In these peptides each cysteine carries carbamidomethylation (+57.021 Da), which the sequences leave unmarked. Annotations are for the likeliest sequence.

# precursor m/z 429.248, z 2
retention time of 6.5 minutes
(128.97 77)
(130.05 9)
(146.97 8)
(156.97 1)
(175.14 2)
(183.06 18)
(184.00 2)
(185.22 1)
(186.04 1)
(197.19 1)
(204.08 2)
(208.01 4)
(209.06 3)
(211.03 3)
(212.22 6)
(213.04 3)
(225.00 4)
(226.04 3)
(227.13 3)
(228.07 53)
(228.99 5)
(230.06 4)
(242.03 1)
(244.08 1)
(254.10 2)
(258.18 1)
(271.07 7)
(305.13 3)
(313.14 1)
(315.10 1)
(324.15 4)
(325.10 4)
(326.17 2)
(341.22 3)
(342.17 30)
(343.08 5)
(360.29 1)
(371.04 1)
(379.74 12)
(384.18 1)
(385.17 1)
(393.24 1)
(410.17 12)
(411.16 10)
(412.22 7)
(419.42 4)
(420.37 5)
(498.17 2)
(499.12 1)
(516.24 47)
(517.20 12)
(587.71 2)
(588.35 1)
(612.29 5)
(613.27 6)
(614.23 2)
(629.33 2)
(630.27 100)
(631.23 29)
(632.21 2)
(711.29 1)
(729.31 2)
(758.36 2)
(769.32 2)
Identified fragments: 630.27 y6, 128.97 y1-H2O, 228.07 b2, 516.24 y5, 342.17 b3, 631.23 y6 iso1, 379.74 y7++, 517.20 y5 iso1, 146.97 y1, 613.27 y6-NH3, 420.37 p-H2O++, 612.29 y6-H2O, 325.10 b3-NH3, 324.15 b3-H2O, 305.13 y3, 211.03 b2-NH3, 758.36 y7, 204.08 y2, 498.17 y5-H2O, 614.23 y6-NH3 iso1
Rank 1: VKNPNTGK
P(correct): 99%
Modified residues: none
Elemental formula: C36H64N12O12
Cleavages seen: 6 of 7

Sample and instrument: The sample comes from Escherichia coli. Sample conditions: material: cells. Proteins were subjected to digestion with trypsin. The instrument was LTQ Orbitrap Elite, and the fragmentation method was CID. Fragment m/z values are accurate only to about 0.5.